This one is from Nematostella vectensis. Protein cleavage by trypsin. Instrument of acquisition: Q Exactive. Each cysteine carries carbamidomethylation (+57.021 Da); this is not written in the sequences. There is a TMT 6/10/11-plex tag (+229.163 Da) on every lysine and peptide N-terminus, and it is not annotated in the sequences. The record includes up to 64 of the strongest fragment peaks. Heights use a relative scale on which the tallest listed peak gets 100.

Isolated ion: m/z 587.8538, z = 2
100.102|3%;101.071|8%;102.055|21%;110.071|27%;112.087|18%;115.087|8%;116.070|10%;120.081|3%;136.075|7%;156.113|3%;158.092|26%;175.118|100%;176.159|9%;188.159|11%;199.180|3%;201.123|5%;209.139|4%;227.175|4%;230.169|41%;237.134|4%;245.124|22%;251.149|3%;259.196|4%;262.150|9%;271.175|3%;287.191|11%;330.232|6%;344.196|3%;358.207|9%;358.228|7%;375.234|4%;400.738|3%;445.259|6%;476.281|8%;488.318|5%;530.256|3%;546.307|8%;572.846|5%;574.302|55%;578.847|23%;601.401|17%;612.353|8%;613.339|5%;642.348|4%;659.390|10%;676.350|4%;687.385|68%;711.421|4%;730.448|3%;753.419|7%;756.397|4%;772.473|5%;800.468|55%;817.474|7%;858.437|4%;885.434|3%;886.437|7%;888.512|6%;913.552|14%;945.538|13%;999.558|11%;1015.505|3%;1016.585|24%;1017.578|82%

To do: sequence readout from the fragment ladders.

From precursor m/z 587.8538 and charge 2+, the neutral mass comes to 1173.693 Da.

y ladder as read from the C-terminus, with water plus a proton (19.018) as the base:
y1 175.118: +156.100 = R
y2 262.150: +87.032 = S
y3 375.234: +113.084 = L/I
y4 488.318: +113.084 = L/I
y5 601.401: +113.083 = L/I
y6 730.448: +129.047 = E
y7 817.474: +87.026 = S
y8 888.512: +71.038 = A
End of the y ladder to MH+: 286.19 = G with the terminal +229.16

b series from the N-terminal end, starting value H+ (1.007):
b1 287.191: +286.184 = G with the terminal +229.16
b2 358.228: +71.037 = A
b3 445.259: +87.031 = S
b4 574.302: +129.043 = E
b5 687.385: +113.083 = L/I
b6 800.468: +113.083 = L/I
b7 913.552: +113.084 = L/I
The whole peptide (MH+ - H2O) lies 243.14 above the last b ion, matching a mass that would fit R + S

Match = GASEILLSR, mass (calc.) = 1173.692 Da. The masses do not tell L from I, so that choice is not read from the ladders.

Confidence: confident, 99%
Fragment matches: [(175.118, "y1"), (687.385, "b5"), (574.302, "b4"), (800.468, "b6"), (230.169, "intact tag"), (158.092, "y1-NH3"), (578.847, "p-H2O++"), (245.124, "y2-NH3"), (102.055, "immonium E"), (112.087, "immonium R-NH3"), (601.401, "y5"), (913.552, "b7"), (287.191, "b1"), (659.390, "a5"), (262.150, "y2"), (358.207, "y3-NH3"), (546.307, "a4"), (358.228, "b2"), (817.474, "y7"), (888.512, "y8"), (445.259, "b3"), (330.232, "a2"), (488.318, "y4"), (201.123, "int(LS)"), (772.473, "a6"), (375.234, "y3"), (259.196, "a1"), (227.175, "int(IL)"), (199.180, "int(IL-CO)"), (730.448, "y6")]